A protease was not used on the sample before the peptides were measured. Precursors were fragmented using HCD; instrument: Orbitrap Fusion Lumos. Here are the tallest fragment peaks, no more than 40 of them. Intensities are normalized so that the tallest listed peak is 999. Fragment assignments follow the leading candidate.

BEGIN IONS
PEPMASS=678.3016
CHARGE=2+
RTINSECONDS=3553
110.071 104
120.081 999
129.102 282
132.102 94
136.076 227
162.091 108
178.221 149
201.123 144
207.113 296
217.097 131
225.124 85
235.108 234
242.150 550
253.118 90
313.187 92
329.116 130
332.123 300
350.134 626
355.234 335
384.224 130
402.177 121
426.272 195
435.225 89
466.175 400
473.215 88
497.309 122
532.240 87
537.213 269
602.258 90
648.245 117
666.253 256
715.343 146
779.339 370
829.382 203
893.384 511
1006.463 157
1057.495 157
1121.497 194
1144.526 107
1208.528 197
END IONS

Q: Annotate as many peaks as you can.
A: 329.116 (y2), 466.175 (y3), 537.213 (y4), 666.253 (y5), 779.339 (y6), 893.384 (y7), 1006.463 (y8), 1121.497 (y9), 1208.528 (y10), 235.108 (b2), 350.134 (b3), 402.177 (y3-CH4SO), 473.215 (y4-CH4SO), 602.258 (y5-CH4SO), 648.245 (y5-H2O), 715.343 (y6-CH4SO), 829.382 (y7-CH4SO), 1057.495 (y9-CH4SO), 1144.526 (y10-CH4SO), 217.097 (b2-H2O), 332.123 (b3-H2O), 207.113 (a2), 110.071 (imm(H)), 120.081 (imm(F)), 136.076 (imm(Y))

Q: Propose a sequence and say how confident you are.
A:
#1 FSDLNLEAHM(+15.99)Y 0.99

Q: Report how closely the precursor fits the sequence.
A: Compared with the calculated m/z (678.3005), the error amounts to +1.7 ppm.

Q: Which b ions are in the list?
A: b2 and b3.

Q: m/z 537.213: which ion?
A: The peak at m/z 537.213 is the ion y4, which here means the last 4 residues (AHMY), charge 1+.